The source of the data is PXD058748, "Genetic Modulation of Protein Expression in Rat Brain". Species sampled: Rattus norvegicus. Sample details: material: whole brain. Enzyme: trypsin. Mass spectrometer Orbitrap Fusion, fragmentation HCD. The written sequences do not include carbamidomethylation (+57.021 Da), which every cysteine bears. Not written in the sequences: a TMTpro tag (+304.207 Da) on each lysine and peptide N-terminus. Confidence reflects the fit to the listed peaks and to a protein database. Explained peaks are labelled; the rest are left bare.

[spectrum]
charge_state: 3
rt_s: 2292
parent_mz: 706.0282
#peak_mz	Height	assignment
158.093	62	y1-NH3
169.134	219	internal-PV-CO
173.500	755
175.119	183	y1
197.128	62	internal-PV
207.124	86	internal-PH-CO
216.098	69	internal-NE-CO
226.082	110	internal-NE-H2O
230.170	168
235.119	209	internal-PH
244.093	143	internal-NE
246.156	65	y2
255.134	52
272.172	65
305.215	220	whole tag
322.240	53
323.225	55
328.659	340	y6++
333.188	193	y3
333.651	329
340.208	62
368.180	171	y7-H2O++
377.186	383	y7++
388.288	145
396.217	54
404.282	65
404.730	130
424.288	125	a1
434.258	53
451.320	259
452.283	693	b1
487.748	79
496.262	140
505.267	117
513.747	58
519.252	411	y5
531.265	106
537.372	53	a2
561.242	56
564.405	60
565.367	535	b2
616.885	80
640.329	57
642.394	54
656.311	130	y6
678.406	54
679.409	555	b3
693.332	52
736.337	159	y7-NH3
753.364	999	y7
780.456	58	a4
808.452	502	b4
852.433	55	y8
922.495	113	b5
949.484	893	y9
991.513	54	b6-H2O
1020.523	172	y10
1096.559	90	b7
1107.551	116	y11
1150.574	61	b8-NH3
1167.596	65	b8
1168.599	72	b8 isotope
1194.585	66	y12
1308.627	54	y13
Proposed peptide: FLNENSSAPVPHGESAR
Match probability: 99%
PTMs: only the fixed ones
Elemental formula: C85[13C]7H143N25[15N]2O30
Precursor error: -2.0 ppm
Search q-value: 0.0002
From protein: Kinase D-interacting substrate of 220 kDa (Kidins220, Q9EQG6)
Protein positions: 1282-1298
Taxon: Rattus norvegicus
Observed mass: 2115.063 Da
Order not fixed by the main ion series: G13-E14